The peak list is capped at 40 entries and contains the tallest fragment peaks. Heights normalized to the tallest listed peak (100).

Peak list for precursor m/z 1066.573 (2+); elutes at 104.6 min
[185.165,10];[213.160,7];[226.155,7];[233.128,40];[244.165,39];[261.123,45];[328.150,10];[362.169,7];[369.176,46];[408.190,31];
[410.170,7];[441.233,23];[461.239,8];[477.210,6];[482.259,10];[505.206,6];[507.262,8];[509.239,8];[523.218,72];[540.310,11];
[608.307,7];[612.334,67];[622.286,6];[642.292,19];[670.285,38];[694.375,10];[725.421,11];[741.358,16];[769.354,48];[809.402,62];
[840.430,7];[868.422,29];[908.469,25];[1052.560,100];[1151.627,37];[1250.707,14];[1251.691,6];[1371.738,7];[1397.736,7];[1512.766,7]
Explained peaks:
- 244.17: y2
- 612.33: y6
- 725.42: y7
- 1052.56: y10
- 1151.63: y11
- 1250.71: y12
- 213.16: b2
- 226.16: y2-H2O
- 441.23: y4-NH3
- 185.17: a2
- 328.15: internal PTE
- 362.17: internal DFV
- 369.18: internal PGVD
- 408.19: internal PYF
- 410.17: internal FDF
- 461.24: internal DFVV
- 509.24: internal FDFV
- 523.22: internal PYFD
- 670.29: internal PYFDF
- 769.35: internal PYFDFV
Match: VIPYFDFVVPTELPGVDPK (strong, 90%)
Formula: C104H154N20O28 | Bonds covered: 7 of 18 | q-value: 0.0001 | Order taken from the database: V1-I2, P3-F7, P10-E12, P14-D17, P18-K19

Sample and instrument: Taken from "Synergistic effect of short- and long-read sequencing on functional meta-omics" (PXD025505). Conditions of this sample: organism: human gut metagenome; material: feces; clinical group: healthy; extract: protein fraction from sequential DNA/RNA/protein extraction, in-gel tryptic digest. enzyme=trypsin. The instrument was Q Exactive HF.